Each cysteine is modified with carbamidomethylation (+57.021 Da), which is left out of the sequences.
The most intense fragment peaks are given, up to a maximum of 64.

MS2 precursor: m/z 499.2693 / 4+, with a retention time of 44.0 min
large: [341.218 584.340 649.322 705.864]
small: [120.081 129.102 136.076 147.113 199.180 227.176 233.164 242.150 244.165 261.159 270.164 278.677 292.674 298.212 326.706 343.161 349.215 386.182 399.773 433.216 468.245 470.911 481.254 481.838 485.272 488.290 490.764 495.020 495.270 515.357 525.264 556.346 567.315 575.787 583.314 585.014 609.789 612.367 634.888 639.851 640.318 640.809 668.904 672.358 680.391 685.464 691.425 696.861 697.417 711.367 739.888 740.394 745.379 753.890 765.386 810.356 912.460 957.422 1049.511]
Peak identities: 147.113 -> y1 +K, 244.165 -> y2 +P, 341.218 -> y3 +P, 488.290 -> y4 +F, 765.386 -> y6 +NY, 912.460 -> y7 +F, 1049.511 -> y8 +H, 525.264 -> y8++, 575.787 -> y9++ +T, 649.322 -> y10++ +F, 433.216 -> y10+++, 705.864 -> y11++ +L, 470.911 -> y11+++, 485.272 -> b4, 584.340 -> b5 +V, 292.674 -> b5++, 349.215 -> b6++ +L, 672.358 -> b11++, 753.890 -> b12++ +Y, 129.102 -> y1-H2O, 640.318 -> y10-H2O++, 640.809 -> y10-NH3++, 696.861 -> y11-H2O++, 468.245 -> b4-NH3, 567.315 -> b5-NH3, 680.391 -> b6-NH3, 745.379 -> b12-NH3++, 556.346 -> a5, 233.164 -> int LF-CO, 261.159 -> int LF, 343.161 -> int ENV, 386.182 -> int FTH, 120.081 -> imm F, 136.076 -> imm Y
Top hit: KLENVLFTHFNYFPPK (confidence 99%)
Modified residues: none
Molecular formula: C98H140N22O23
Error: +1.0 ppm
Explained intensity: 86%
Cleavages seen: 12 of 15
Measured neutral mass: 1993.048 Da

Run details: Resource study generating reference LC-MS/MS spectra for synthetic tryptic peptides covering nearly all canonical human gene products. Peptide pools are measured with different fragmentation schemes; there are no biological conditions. Sample conditions: run type: standard. Method used for fragmentation: HCD. The peptides are synthetic standards.